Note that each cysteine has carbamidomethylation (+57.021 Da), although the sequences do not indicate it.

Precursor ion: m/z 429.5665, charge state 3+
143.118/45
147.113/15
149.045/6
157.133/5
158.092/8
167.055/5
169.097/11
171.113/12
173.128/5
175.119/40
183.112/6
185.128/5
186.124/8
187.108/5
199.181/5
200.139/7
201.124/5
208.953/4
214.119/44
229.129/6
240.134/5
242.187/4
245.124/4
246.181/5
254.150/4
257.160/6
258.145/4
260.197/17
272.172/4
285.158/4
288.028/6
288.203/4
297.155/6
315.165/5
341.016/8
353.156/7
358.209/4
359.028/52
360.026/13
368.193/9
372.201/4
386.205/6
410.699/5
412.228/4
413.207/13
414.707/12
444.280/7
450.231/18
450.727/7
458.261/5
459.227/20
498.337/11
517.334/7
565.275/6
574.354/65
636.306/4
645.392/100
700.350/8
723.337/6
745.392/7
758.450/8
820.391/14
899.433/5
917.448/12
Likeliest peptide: GIAKPPSADFQR
Assignment confidence: 99%
Molecular formula: C57H91N17O17 | Calculated monoisotopic mass: 1285.6779 Da | Error: -0.2 ppm | Protein match: Immunoglobulin-binding protein 1 (Igbp1, O08836) | Residues the ladder does not order: G1-I2, A3-K4, D9-Q11
Assignments:
y(1): 175.12
y(4): 565.28
y(5): 636.31
y(6): 723.34
y(7): 820.39
y(7)++: 410.70
y(8): 917.45
y(8)++: 459.23
b(2): 171.11
y(1)-NH3: 158.09
y(8)-H2O: 899.43
a(2): 143.12

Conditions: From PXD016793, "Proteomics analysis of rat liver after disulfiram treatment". The sample analysed here came from Rattus norvegicus. Peptides were produced with trypsin as the protease. Setup: Q Exactive, HCD.